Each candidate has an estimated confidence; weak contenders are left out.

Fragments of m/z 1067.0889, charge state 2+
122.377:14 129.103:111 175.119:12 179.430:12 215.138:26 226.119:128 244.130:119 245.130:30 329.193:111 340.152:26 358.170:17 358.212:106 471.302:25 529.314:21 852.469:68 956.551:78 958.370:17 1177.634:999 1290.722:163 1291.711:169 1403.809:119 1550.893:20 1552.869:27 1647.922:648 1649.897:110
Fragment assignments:
- y1 +R, 175.119
- y3 +PG, 329.193
- y5 +SI, 529.314
- y8 +SVH, 852.469
- y11 +PVE, 1177.634
- y12 +L, 1290.722
- y13 +L, 1403.809
- y14 +F, 1550.893
- y15 +P, 1647.922
- b8, 956.551
- b3-H2O, 340.152
- a2, 215.138
- int. DK, 244.130
- int. PF, 245.130
- int. PFL, 358.212
Suggested sequence: ELDKPFLLPVESVHSIPGR (very high)
Chemical formula: C98H157N25O28
Theoretical neutral mass: 2132.1630 Da
Error: +0.1 ppm
Matched intensity: 80%
Bonds covered: 9 of 18
Residues whose order the peaks leave open: E1-K4, P9-E11, S12-H14, S15-I16, P17-G18

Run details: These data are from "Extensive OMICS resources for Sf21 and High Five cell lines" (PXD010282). Organisms in this study: Spodoptera frugiperda and Trichoplusia ni. Experimental condition: strain: High Five; material: cells; extract: tryptic peptides, high pH reversed-phase prefractionated; method: MaxQuant Andromeda peak list, HCD FTMS. Protein digestion was performed with trypsin. Multiply charged fragments may be listed at their singly charged m/z, since the data were charge-deconvoluted.